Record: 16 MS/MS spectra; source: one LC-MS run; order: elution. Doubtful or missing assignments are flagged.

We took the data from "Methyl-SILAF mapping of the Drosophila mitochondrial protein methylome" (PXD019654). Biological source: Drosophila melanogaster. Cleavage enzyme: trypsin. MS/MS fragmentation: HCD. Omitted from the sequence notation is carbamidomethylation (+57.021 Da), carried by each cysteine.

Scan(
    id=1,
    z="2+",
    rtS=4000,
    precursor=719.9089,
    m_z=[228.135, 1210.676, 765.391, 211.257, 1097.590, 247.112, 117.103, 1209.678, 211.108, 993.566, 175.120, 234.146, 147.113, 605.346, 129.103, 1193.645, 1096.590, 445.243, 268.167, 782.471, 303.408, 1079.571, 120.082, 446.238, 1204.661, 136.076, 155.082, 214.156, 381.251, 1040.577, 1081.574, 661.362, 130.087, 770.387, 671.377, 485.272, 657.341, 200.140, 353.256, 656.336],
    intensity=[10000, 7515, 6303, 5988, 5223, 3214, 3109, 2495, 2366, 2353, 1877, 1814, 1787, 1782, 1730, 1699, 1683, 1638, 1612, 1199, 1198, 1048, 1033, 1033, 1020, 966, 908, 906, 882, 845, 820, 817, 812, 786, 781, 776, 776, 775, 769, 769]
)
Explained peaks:
147.113,y1 +K
234.146,y2 +S
445.243,y4 +PN
656.336,y6 +PN
1096.590,y10
1209.678,y11 +I
605.346,y11(2+)
228.135,b2 +VQ
129.103,y1-H2O
130.087,y1-NH3
1079.571,y10-NH3
211.108,b2-NH3
200.140,a2
657.341,y6+i
1097.590,y10+i
1210.676,y11+i
Plausible peptides:
* VQIGNLRPNPNSK via the M+2 peak - 99%

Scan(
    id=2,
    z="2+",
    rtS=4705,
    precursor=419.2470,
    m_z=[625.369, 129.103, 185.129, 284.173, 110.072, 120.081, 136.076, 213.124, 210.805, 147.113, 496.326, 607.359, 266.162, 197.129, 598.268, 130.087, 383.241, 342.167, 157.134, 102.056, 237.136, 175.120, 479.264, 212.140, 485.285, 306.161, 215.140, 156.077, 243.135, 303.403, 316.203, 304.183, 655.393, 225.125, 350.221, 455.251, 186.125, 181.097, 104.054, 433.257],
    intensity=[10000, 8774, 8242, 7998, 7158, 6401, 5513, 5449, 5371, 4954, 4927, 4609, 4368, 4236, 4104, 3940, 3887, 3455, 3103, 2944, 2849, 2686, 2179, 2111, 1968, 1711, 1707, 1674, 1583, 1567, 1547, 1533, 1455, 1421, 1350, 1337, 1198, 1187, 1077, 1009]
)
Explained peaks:
147.113,y1 +K
284.173,y2 +H
383.241,y3 +V
496.326,y4 +L
625.369,y5 +E
213.124,b2 +[Formyl]-AI
342.167,b3 +E
455.251,b4 +L
129.103,y1-H2O
130.087,y1-NH3
266.162,y2-H2O
607.359,y5-H2O
304.183,y5-H2O(2+)
185.129,a2
215.140,int. IE-CO
225.125,int. IE-H2O
237.136,int. VH
243.135,int. IE
350.221,int. LVH
479.264,int. ELVH
102.056,imm E
110.072,imm H
Plausible peptides:
* [Formyl]-AIELVHK - 85%

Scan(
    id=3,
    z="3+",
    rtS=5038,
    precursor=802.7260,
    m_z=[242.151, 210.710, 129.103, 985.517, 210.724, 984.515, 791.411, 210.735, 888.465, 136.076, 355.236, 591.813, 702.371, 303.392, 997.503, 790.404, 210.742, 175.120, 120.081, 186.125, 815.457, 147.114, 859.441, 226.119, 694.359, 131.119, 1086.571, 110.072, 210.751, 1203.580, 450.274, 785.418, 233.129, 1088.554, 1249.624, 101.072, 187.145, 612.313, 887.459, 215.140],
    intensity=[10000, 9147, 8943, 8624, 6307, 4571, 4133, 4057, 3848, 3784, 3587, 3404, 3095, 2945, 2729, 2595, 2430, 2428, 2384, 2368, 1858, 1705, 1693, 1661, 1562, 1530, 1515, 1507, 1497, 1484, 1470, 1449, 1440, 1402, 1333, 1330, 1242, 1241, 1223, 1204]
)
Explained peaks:
175.120,y1 +R
702.371,y6
815.457,y7 +L
1088.554,y10 +GSE
1203.580,y11 +D
233.129,a2
101.072,imm Q
110.072,imm H
136.076,imm Y
Plausible peptides:
* YPSGWQPQKEDGSELGYHVAR via the M+2 peak - 85%

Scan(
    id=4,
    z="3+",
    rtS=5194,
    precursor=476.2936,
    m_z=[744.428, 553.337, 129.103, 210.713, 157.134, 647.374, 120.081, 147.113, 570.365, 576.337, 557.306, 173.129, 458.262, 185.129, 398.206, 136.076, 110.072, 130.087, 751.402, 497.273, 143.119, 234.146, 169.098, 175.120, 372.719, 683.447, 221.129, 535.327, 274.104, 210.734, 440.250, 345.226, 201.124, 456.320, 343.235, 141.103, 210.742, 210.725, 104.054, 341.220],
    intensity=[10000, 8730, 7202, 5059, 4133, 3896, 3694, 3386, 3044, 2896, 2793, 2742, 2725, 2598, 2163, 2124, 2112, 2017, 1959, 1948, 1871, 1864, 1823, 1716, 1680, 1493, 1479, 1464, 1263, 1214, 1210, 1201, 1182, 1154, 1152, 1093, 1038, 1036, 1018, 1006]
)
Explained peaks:
147.113,y1 +K
576.337,y5
647.374,y6 +A
744.428,y7 +P
372.719,y7(2+)
343.235,b3 +KTL
456.320,b4 +L
570.365,b5 +N
683.447,b6 +I
129.103,y1-H2O
130.087,y1-NH3
458.262,y4-NH3
553.337,b5-NH3
141.103,int. PA-CO
169.098,int. PA
173.129,int. VT-CO
201.124,int. VT
341.220,int. LLN
398.206,int. PATQ
497.273,int. PATQV
Plausible peptides:
* KTLLNIPATQVTK - 99%

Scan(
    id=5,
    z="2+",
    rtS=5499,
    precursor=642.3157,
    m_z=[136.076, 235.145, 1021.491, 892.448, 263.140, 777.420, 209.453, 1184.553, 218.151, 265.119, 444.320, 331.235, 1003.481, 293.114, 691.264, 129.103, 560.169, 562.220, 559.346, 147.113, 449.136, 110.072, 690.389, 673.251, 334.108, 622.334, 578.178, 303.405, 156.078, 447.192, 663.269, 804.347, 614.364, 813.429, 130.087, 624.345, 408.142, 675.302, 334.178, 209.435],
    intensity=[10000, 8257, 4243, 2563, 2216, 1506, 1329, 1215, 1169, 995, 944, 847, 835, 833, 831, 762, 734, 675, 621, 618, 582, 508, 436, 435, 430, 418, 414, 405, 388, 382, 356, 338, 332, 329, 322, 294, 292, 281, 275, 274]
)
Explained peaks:
147.113,y1 +K
218.151,y2 +A
331.235,y3 +I
444.320,y4 +L
559.346,y5 +D
690.389,y6 +M
777.420,y7 +S
892.448,y8 +D
1021.491,y9 +E
1184.553,y10 +Y
263.140,b2 +VY
129.103,y1-H2O
130.087,y1-NH3
1003.481,y9-H2O
235.145,a2
265.119,int. YE-CO
293.114,int. YE
334.108,int. DSM
408.142,int. YED
447.192,int. SMDL
449.136,int. DSMD
136.076,imm Y
Plausible peptides:
* VYEDSMDLIAK - 99%

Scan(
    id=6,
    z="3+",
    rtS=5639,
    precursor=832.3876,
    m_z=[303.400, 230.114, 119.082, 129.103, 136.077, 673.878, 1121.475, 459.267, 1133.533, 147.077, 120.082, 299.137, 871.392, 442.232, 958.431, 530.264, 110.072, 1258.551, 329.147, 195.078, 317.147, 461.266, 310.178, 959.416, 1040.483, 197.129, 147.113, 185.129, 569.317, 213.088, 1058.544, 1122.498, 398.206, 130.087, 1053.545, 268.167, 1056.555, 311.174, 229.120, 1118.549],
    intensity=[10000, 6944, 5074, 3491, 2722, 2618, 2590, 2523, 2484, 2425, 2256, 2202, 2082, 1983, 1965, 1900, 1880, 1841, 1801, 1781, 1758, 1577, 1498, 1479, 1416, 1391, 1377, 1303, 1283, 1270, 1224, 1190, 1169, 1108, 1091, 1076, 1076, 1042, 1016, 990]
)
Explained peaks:
147.113,y1 +K
310.178,y2 +Y
530.264,y4 +GY
871.392,y7 +PED
958.431,y8 +S
1121.475,y9 +Y
1258.551,y10 +H
230.114,b2 +TQ
317.147,b3 +S
129.103,y1-H2O
130.087,y1-NH3
147.077,y2-NH3(2+)
213.088,b2-NH3
299.137,b3-H2O
398.206,b4-H2O
110.072,imm H
120.082,imm F
136.077,imm Y
Plausible peptides:
* TQSVSETDKFLHYSPEDGYYK via the M+1 peak - 90%

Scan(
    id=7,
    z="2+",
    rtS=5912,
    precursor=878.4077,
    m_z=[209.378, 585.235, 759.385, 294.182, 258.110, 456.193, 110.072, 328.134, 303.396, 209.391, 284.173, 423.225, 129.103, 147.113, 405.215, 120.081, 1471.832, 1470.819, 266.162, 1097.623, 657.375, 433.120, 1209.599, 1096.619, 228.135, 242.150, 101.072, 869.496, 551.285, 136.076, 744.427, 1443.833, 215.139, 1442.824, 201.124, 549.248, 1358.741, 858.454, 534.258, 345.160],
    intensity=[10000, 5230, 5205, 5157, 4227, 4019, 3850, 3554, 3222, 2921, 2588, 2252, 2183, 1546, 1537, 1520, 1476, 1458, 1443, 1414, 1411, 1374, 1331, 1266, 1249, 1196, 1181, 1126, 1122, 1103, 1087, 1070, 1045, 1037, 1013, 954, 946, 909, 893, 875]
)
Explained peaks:
147.113,y1 +K
549.248,y5
759.385,y7 +PL
858.454,y8 +V
1209.599,y11 +STY
433.120,b4
129.103,y1-H2O
136.076,imm Y
Plausible peptides:
* SDDDLSTYVPLNGACK via the M+1 peak - 90%

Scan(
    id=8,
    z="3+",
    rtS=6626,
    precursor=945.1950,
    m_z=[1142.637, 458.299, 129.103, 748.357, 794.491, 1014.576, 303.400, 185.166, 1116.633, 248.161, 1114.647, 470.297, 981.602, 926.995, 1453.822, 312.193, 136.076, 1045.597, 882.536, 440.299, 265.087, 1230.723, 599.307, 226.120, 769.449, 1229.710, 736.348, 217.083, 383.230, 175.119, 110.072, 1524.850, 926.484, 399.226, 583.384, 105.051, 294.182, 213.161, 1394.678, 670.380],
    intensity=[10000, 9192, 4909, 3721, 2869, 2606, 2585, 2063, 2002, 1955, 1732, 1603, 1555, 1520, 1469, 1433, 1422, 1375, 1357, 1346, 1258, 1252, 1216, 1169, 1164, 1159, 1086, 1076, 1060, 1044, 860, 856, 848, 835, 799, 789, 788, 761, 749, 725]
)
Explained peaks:
248.161,y2 +TK
458.299,y4 +PI
1045.597,y10
1116.633,y11 +A
1229.710,y12 +I
926.484,y17(2+)
213.161,b2 +VI
470.297,b4 +KE
583.384,b5 +L
882.536,b8 +EAV
981.602,b9 +V
129.103,y1-H2O
383.230,b7-H2O(2+)
185.166,a2
294.182,int. PIT-H2O
312.193,int. PIT
399.226,int. EAVV
736.348,int. PEHCVI
110.072,imm H
1230.723,y12+i
Plausible peptides:
* VIKELEAVVPEHCVIATNTSAIPITK via the M+1 peak - 90%

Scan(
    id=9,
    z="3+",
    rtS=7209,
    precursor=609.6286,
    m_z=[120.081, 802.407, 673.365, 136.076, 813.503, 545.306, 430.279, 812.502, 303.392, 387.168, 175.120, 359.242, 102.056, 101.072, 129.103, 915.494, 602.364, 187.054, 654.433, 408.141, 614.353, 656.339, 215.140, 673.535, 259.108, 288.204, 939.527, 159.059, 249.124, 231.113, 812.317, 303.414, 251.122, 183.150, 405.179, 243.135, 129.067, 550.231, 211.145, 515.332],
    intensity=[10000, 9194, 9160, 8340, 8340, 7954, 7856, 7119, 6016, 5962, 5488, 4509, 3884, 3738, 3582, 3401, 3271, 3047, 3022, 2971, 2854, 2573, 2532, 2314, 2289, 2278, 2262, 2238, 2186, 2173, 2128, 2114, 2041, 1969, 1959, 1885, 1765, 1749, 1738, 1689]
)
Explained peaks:
175.120,y1 +R
288.204,y2 +L
359.242,y3 +A
430.279,y4 +A
545.306,y5 +D
673.365,y6 +Q
802.407,y7 +E
915.494,y8 +L
405.179,b3 +EFQ
812.317,b6 +YED
656.339,y6-NH3
259.108,b2-H2O
387.168,b3-H2O
550.231,b4-H2O
102.056,a1
249.124,a2
215.140,int. LE-CO
243.135,int. LE
408.141,int. YED
101.072,imm Q
120.081,imm F
136.076,imm Y
Plausible peptides:
* EFQYEDVLEQDAALR via the M+1 peak - 99%

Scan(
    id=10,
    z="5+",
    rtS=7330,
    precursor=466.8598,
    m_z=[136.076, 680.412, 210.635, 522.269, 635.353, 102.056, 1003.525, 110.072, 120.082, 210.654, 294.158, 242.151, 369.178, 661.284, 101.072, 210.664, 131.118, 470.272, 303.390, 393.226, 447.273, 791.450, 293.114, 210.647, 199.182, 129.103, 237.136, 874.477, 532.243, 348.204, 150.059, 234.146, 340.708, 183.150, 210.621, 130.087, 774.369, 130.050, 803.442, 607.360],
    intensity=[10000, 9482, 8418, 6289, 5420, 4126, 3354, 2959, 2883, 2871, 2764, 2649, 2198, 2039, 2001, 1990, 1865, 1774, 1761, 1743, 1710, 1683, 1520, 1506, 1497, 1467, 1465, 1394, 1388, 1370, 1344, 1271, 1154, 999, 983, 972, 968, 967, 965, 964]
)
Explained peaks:
234.146,y2 +SK
470.272,y4 +HV
680.412,y6 +PI
340.708,y6(2+)
294.158,b3 +GVH
393.226,b4 +V
522.269,b5 +E
635.353,b6 +I
803.442,b8 +PA
874.477,b9 +A
1003.525,b10 +E
130.087,y1-NH3
791.450,y7-NH3
129.103,a2
607.360,a6
237.136,int. VH
242.151,int. LQ
293.114,int. EY
348.204,int. PIH
369.178,int. PAAE
447.273,int. PIHV
532.243,int. PAAEY
661.284,int. PAAEYE
101.072,imm Q
102.056,imm E
110.072,imm H
136.076,imm Y
Plausible peptides:
* GVHVEIPAAEYELLQPIHVSK via the M+1 peak - 99%

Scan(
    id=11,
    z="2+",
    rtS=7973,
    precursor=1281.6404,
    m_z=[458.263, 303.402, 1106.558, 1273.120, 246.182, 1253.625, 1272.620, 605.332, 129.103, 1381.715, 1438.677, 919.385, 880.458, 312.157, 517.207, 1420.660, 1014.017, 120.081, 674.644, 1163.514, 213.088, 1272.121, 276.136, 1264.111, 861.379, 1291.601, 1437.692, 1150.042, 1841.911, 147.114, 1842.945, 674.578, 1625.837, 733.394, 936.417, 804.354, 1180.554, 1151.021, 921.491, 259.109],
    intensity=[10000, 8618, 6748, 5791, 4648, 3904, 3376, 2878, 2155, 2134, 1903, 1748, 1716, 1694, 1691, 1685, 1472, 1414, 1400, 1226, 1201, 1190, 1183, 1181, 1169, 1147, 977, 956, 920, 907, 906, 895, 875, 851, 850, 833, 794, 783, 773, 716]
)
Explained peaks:
147.114,y1 +K
246.182,y2 +V
458.263,y4 +PD
605.332,y5 +F
733.394,y6 +Q
880.458,y7 +F
1106.558,y9 +PE
1253.625,y10 +F
1381.715,y11 +K
1625.837,y13 +ML
1841.911,y15 +TD
1014.017,y17(2+) +GK
276.136,b2 +QF
936.417,b9
129.103,y1-H2O
259.109,b2-NH3
517.207,b5-H2O
804.354,b8-NH3
919.385,b9-NH3
1163.514,b11-NH3
1291.601,b12-NH3
1437.692,b13-H2O
1438.677,b13-NH3
1272.121,parent-H2O(2+)
1272.620,parent-NH3(2+)
213.088,int. PD
312.157,int. PDV
120.081,imm F
1273.120,parent-NH3(2+)+i
Plausible peptides:
* QFGSDGKTDMLKFPEFQFPDVK via the M+1 peak - 90%

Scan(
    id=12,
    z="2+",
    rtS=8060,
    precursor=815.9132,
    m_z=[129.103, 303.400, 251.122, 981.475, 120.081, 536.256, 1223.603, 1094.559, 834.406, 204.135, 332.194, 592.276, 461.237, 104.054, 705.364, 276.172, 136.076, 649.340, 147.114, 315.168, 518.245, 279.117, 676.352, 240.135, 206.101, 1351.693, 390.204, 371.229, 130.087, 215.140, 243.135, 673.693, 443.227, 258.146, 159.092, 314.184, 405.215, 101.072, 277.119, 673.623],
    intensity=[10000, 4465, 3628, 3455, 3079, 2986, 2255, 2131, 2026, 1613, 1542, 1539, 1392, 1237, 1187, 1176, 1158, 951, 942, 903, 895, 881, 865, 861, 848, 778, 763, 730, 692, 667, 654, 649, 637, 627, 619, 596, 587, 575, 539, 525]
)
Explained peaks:
147.114,y1 +K
204.135,y2 +G
332.194,y3 +Q
461.237,y4 +E
592.276,y5 +M
705.364,y6 +L
834.406,y7 +E
981.475,y8 +F
1094.559,y9 +I
1223.603,y10 +E
1351.693,y11 +K
676.352,y11(2+)
279.117,b2 +MF
536.256,b4 +KE
649.340,b5 +I
129.103,y1-H2O
130.087,y1-NH3
314.184,y3-H2O
315.168,y3-NH3
443.227,y4-H2O
518.245,b4-H2O
251.122,a2
215.140,int. EI-CO
240.135,int. KE-H2O
243.135,int. EI
258.146,int. KE
276.172,int. FK
277.119,int. FE
371.229,int. KEI
390.204,int. EIF
405.215,int. FKE
101.072,imm Q
104.054,imm M
120.081,imm F
Plausible peptides:
* MFKEIFELMEQGK via the M+1 peak - 99%

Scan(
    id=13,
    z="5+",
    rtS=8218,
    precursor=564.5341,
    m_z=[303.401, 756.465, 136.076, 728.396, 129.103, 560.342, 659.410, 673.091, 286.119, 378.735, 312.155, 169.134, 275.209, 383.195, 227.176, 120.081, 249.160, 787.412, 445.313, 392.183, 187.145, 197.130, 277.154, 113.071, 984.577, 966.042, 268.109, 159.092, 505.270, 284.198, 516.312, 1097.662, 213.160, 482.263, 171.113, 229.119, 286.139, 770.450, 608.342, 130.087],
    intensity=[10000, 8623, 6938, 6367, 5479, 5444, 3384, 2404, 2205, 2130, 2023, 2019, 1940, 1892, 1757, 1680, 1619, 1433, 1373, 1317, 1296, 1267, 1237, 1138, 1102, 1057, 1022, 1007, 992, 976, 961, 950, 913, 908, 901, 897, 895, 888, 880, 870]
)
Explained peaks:
275.209,y2 +KK
445.313,y4 +AV
560.342,y5 +D
659.410,y6 +V
756.465,y7 +P
378.735,y7(2+)
984.577,y9 +DL
1097.662,y10 +L
129.103,y1-H2O
130.087,y1-NH3
770.450,b14-NH3(2+)
966.042,b17-NH3(2+)
286.139,int. VDA
312.155,int. PVD
383.195,int. PVDA
392.183,int. YLD
482.263,int. PVDAV
505.270,int. IYLD
136.076,imm Y
Plausible peptides:
* QNTIGELLKPHLVIYLDLPVDAVKK via the M+2 peak - 80%
* QN[Deamidated]TIGELLKPHLVIYLDLPVDAVKK via the M+1 peak - 10%

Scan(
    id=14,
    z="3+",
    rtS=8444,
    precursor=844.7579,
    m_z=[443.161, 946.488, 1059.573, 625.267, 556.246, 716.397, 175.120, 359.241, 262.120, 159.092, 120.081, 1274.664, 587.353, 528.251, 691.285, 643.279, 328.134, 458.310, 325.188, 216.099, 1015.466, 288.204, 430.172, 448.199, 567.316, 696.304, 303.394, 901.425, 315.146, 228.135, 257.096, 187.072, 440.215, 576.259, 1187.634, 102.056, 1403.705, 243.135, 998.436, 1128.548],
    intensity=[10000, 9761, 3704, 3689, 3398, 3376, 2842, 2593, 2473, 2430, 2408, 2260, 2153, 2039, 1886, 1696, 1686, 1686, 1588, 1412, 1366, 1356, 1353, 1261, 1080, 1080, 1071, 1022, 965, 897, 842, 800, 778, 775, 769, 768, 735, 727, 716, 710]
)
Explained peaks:
175.120,y1 +R
288.204,y2 +I
359.241,y3 +A
458.310,y4 +V
587.353,y5 +E
716.397,y6 +E
946.488,y8 +TE
1059.573,y9 +L
1187.634,y10 +Q
1274.664,y11 +S
1403.705,y12 +E
262.120,b2 +FN
448.199,b3 +W
576.259,b4 +Q
691.285,b5 +D
901.425,b7 +PL
1015.466,b8 +N
1128.548,b9 +L
998.436,b8-NH3
216.099,int. SQ
228.135,int. LN
243.135,int. LE
315.146,int. WQ
325.188,int. PLN
430.172,int. WQD
440.215,int. DPLN
567.316,int. PLNLE
102.056,imm E
120.081,imm F
159.092,imm W
Plausible peptides:
* FNWQDPLNLESQLTEEEVAIR via the M+1 peak - 99%

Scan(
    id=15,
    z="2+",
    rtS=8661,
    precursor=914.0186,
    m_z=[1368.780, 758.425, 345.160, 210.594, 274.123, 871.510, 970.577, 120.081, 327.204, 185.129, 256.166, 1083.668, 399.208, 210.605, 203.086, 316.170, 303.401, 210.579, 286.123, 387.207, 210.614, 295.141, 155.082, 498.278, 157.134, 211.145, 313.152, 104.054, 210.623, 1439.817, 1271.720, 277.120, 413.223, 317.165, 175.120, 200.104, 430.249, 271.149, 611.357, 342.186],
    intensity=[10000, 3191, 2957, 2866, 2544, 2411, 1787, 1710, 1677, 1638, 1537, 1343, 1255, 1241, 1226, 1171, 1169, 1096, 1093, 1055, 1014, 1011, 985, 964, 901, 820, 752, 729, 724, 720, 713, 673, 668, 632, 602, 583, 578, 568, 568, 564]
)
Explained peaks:
175.120,y1 +R
758.425,y6
871.510,y7 +L
970.577,y8 +V
1083.668,y9 +L
1271.720,y11 +GM
1368.780,y12 +P
1439.817,y13 +A
185.129,b2 +IA
316.170,b3 +M
387.207,b4 +A
157.134,a2
155.082,int. PG
203.086,int. AM
211.145,int. LP
274.123,int. AMA
286.123,int. PGM
345.160,int. AMAA
399.208,int. PGML
498.278,int. PGMLV
611.357,int. PGMLVL
104.054,imm M
Plausible peptides:
* IAMAAPGMLVLPLIMER via the M+1 peak - 99%

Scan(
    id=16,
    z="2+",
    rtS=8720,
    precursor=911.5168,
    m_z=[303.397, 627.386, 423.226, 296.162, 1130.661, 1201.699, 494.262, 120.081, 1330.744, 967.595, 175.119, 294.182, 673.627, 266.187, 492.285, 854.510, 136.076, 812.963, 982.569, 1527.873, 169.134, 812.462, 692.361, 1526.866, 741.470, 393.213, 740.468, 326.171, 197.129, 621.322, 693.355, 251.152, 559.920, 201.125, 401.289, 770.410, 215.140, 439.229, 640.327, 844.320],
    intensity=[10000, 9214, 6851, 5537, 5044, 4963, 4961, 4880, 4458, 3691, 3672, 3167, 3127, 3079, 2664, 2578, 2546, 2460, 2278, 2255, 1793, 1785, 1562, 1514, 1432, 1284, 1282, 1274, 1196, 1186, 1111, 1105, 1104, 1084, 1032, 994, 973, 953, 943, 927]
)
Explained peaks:
175.119,y1 +R
401.289,y3 +LI
627.386,y5 +PE
740.468,y6 +I
854.510,y7 +N
967.595,y8 +L
1130.661,y9 +Y
1201.699,y10 +A
1330.744,y11 +E
1526.866,y13 +PV
812.462,y14(2+) +P
296.162,b3 +[Formyl]-GLP
393.213,b4 +P
492.285,b5 +V
621.322,b6 +E
692.361,b7 +A
169.134,int. PV-CO
197.129,int. PV
294.182,int. PPV
326.171,int. PVE
423.226,int. PPVE
494.262,int. PPVEA
136.076,imm Y
812.963,y14(2+)+i
1527.873,y13+i
Plausible peptides:
* [Formyl]-GLPPVEAYLNIPELIR - 90%